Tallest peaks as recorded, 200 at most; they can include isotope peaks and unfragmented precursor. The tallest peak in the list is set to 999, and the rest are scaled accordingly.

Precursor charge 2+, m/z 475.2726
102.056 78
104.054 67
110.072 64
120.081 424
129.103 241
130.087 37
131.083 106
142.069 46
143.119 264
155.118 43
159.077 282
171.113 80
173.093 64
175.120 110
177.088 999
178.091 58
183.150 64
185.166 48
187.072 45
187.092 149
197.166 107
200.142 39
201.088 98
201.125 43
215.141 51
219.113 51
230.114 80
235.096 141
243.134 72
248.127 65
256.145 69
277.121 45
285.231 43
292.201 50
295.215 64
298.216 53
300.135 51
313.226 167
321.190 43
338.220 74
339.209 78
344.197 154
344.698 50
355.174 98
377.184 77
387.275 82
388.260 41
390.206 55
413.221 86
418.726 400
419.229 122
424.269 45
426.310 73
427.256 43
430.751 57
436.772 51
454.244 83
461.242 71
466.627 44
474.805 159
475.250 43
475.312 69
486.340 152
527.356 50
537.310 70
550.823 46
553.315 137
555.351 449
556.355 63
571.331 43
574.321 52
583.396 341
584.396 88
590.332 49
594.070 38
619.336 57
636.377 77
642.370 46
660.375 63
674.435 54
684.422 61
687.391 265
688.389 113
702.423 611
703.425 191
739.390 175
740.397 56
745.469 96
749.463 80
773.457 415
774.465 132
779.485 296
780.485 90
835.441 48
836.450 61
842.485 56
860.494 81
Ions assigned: y2 177.088 | b6 702.423 | b5 555.351 | imm. F 120.081 | b7 773.457 | y2-H2O 159.077 | b6 isotope 703.425 | b3 313.226 | b7 isotope 774.465 | a7 745.469 | b8 860.494 | y3-H2O 230.114 | imm. E 102.056 | y4-H2O 377.184 | b4 426.310 | internal LEFA 461.242 | y3 248.127 | b3-H2O 295.215 | b5 isotope 556.355 | y2 isotope 178.091 | b8++ 430.751 | b8-H2O 842.485 | internal LEF 390.206 | internal AIL 298.216 | a5 527.356 | internal AILE 427.256 | a3 285.231 | b2 200.142
Assignment: KAILEFASA, 99%
Modifications: none; Bond coverage: 7 of 8; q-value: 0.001; From protein: Dissimilatory sulfite reductase D (DsrD) (SAMN02745219_00874, A0A1M6DA61); Measured neutral mass: 948.531 Da; Peptide ends: one end was not made by the enzyme; Order not shown by the fragments: K1-A2

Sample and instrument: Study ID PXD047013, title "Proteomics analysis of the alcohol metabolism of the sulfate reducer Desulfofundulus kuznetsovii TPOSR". In terms of species, the sample is from Desulfofundulus sp. TPOSR. Sample details: strain: TPOSR (DSM 110707); genome: GCF_011393055.1; material: cells; treatment: lactate (20 mM) as electron donor; time: mid-exponential phase. The digest was prepared with trypsin. Measured on Orbitrap Exploris 480 (HCD).